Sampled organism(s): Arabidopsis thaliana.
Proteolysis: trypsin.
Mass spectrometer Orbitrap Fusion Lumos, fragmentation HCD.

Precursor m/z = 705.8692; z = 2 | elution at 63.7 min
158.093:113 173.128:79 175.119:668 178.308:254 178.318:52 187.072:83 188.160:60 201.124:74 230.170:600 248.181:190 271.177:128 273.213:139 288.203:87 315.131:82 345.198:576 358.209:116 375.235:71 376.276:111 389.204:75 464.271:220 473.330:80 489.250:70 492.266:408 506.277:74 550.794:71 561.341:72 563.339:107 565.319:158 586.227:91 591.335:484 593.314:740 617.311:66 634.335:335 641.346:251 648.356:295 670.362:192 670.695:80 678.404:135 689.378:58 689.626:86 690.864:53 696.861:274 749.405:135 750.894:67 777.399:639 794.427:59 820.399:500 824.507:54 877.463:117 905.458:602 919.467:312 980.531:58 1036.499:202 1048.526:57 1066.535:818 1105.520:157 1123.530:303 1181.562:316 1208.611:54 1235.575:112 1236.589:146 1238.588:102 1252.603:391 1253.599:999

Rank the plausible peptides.
[+229.1629]-DFVGEQMSLR
Estimated probability: 0.99

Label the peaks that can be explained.
y9 1066.535 | y1 175.119 | b5 777.399 | b6 905.458 | tag ion 230.170 | b1 345.198 | y7 820.399 | b3 591.335 | b2 492.266 | y5 634.335 | y8 919.467 | b8 1123.530 | b4 648.356 | parent-H2O²⁺ 696.861 | a2 464.271 | b7 1036.499 | b8-H2O 1105.520 | a5 749.405 | y2-NH3 271.177 | a6 877.463 | y3-NH3 358.209 | y1-NH3 158.093 | a3 563.339 | y2 288.203 | internal GE 187.072 | internal GEQ 315.131 | internal SL-CO 173.128 | internal SL 201.124 | y4 506.277 | y3 375.235 | y4-NH3 489.250 | y5-NH3 617.311 | y9-H2O 1048.526

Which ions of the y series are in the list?
y1, y2, y3, y4, y5, y7, y8 and y9.

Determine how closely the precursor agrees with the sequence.
The mass error is +4.4 ppm, as the calculated m/z is 705.8661.

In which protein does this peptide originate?
Glutathione reductase, chloroplastic (EMB2360, P42770), residues 305 to 314; the same sequence is also encoded elsewhere (other genes: 2).